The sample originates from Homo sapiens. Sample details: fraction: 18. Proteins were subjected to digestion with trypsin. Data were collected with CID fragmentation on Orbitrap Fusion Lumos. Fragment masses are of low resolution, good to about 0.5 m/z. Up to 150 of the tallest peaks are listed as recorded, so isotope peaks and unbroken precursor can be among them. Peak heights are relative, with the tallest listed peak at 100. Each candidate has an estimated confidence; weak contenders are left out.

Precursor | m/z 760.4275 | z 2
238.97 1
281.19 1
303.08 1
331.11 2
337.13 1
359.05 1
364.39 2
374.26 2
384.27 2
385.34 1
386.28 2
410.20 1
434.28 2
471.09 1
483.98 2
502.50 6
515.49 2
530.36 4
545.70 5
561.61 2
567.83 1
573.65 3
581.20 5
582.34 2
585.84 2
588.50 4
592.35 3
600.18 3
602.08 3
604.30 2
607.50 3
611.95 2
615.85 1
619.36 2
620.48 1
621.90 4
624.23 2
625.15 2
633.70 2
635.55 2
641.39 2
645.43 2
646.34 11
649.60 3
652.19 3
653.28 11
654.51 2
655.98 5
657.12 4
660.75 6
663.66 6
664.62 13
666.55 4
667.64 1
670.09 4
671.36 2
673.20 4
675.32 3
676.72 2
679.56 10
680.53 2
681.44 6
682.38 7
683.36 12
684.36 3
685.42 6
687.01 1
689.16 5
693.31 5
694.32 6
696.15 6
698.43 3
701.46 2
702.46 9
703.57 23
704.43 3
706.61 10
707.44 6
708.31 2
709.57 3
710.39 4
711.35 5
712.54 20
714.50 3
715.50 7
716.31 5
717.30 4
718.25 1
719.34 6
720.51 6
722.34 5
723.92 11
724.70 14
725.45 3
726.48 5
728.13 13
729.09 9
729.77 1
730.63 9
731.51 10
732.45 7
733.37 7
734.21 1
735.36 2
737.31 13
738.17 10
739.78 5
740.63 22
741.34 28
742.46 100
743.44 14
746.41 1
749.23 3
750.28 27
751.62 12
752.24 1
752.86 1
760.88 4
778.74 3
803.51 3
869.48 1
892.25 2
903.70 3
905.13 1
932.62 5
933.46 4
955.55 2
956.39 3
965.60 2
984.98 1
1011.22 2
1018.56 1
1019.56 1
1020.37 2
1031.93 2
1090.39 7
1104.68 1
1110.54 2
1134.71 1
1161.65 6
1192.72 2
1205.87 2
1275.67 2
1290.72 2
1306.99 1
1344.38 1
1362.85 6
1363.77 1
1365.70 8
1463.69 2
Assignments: 751.62 -> precursor-H2O^2 | 646.34 -> a2 | 1161.65 -> b7 | 932.62 -> b4 | 803.51 -> b3
Interpretation: [TMT6plex]-K[TMT6plex]SEESAAPSR
Conf.: highly likely, 90%
Modified residues: a TMT 6/10/11-plex tag on the N-terminus and a TMT 6/10/11-plex tag on K1
Matched intensity: 5%
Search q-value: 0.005
Protein: Tyrosine-protein kinase ABL2 (ABL2, P42684)
Taxon: Homo sapiens
Order not fixed by the main ion series: K1-E3, S5-A7, P8-R10